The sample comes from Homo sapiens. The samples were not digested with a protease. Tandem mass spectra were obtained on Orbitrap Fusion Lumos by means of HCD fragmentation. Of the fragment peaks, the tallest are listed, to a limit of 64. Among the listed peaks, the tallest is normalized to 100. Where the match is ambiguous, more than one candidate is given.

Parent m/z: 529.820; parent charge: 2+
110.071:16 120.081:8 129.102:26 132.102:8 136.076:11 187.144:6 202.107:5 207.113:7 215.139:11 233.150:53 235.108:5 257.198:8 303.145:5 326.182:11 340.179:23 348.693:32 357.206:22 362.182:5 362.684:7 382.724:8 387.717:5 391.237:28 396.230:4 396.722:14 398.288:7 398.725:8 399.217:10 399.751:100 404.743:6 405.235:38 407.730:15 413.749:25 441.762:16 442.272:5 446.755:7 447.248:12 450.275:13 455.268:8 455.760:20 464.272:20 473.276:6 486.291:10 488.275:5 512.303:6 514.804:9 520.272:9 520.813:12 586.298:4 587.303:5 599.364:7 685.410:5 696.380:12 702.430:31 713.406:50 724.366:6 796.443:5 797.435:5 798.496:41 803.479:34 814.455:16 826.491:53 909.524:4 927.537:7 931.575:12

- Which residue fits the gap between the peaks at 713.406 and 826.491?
  The residue mass of leucine or isoleucine (L/I) is 113.084, which matches the gap of 113.085.

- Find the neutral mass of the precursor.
  M = (m/z − 1.00728) × 2 = 1057.625 Da.

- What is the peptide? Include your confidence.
  RKISNNITL
Confidence: near certain

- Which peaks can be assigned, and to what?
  {"132.10": "y(1)", "215.14": "y(2)-H2O", "233.15": "y(2)", "348.69": "b(6)-NH3++", "357.21": "b(6)++", "398.29": "b(3)", "404.74": "b(7)-H2O++", "405.24": "b(7)-NH3++", "413.75": "b(7)++", "455.27": "b(8)-H2O++", "455.76": "b(8)-NH3++", "464.27": "b(8)++", "520.81": "prec-H2O++", "599.36": "b(5)", "685.41": "a(6)", "696.38": "b(6)-NH3", "713.41": "b(6)", "798.50": "a(7)", "826.49": "b(7)", "909.52": "b(8)-H2O", "927.54": "b(8)"}

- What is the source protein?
  Integrator complex subunit 4 (INTS4, Q96HW7), residues 436 to 444.

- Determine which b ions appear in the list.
  b3, b5, b6, b7 and b8.